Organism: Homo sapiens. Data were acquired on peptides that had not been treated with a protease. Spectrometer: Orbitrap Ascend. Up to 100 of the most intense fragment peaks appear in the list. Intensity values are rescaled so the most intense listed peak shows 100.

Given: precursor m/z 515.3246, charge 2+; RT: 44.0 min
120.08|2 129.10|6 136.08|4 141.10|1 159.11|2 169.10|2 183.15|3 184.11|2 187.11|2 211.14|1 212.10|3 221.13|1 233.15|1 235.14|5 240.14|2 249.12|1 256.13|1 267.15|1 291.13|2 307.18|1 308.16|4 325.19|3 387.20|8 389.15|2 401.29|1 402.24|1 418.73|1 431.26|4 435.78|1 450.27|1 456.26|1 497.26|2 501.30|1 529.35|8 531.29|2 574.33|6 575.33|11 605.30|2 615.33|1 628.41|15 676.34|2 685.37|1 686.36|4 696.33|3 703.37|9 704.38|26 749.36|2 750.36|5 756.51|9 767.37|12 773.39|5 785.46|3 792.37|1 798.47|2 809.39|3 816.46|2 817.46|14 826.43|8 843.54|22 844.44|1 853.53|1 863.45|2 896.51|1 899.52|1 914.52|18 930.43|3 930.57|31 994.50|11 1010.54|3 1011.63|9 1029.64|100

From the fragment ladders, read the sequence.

For the precursor at m/z 515.3246 in charge state 2+, the neutral mass is 1028.635 Da.

y ions in order from the C-terminus, measured from water plus a proton (19.018):
y? 401.29: +382.27 = an unresolved gap
y? 529.35: +128.06 = Q
y? 628.41: +99.06 = V
y? 756.51: +128.10 = K
y? 843.54: +87.03 = S
y? 930.57: +87.03 = S
Remaining mass between the last y ion and MH+: 99.07 = V

Take a proton (1.007) as the start and read the b series from the N-terminus:
b2 187.11: +186.10 = a gap that fits S + V (order open)
b4 402.24: +215.13 = a gap that fits K + S (order open)
b5 501.30: +99.06 = V
b7 785.46: +284.16 = a gap that fits Q + R (order open)
From the last b ion to the whole peptide (MH+, less water): 226.17 = possibly L/I + L/I

From b 785.46, y 401.29 and the neutral mass: 156.10 = R

So far the sequence reads VSSKVQR[gap 226.17], with masses in place of the unread parts.

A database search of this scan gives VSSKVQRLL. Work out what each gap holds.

The gap of 226.17 is LL, calculated 226.168.
The peptide's calculated mass is 1028.634 Da.

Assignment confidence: very strong
What each peak is: a2 (159.11), b2-H2O (169.10), b2 (187.11), b3-H2O (256.13), y3 (401.29), b4 (402.24), b5 (501.30), y4 (529.35), y5 (628.41), y6 (756.51), b7 (785.46), y7 (843.54), y8 (930.57), prec (1029.64)
Probably mixed in: NPLETRNIA (2+, m/z 514.28): b2 (212.10), b3 (325.19), y5 (574.33), y6 (703.37), y7 (816.46)